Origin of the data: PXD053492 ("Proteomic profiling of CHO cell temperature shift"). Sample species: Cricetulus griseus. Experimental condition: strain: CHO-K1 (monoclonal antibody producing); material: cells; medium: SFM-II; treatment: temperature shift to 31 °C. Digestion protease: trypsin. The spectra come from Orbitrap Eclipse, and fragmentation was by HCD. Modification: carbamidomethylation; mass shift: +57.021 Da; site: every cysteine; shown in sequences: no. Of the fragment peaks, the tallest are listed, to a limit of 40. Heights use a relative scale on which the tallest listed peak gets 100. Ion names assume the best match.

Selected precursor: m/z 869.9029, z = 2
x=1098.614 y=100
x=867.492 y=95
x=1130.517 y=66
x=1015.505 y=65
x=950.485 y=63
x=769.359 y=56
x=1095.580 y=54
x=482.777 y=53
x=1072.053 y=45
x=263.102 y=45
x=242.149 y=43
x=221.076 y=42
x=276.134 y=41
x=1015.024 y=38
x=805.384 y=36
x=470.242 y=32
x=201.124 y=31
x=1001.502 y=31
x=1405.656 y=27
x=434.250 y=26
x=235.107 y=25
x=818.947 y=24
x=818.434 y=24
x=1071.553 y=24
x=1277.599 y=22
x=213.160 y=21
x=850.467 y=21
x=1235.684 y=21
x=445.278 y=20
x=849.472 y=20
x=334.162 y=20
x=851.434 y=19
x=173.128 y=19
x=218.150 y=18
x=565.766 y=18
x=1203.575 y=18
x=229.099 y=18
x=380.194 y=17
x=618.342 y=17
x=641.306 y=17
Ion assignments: 221.076 = y2 | 334.162 = y3 | 380.194 = b3 | 641.306 = b5 | 769.359 = b6 | 1015.505 = b8 | 1130.517 = b9 | 565.766 = b9²⁺ | 1277.599 = b10 | 1405.656 = b11
Best candidate: IHENFQVFDFQLSD
Certainty: near certain
Also possible: -
Theoretical neutral mass: 1737.7999 Da
Precursor error: -4.9 ppm
Share of listed intensity explained: 25%
Bond coverage: 8 of 13
Specificity: one end was not made by the enzyme
Stretches of unproven order: I1-E3, N4-F5, V7-F8, S13-D14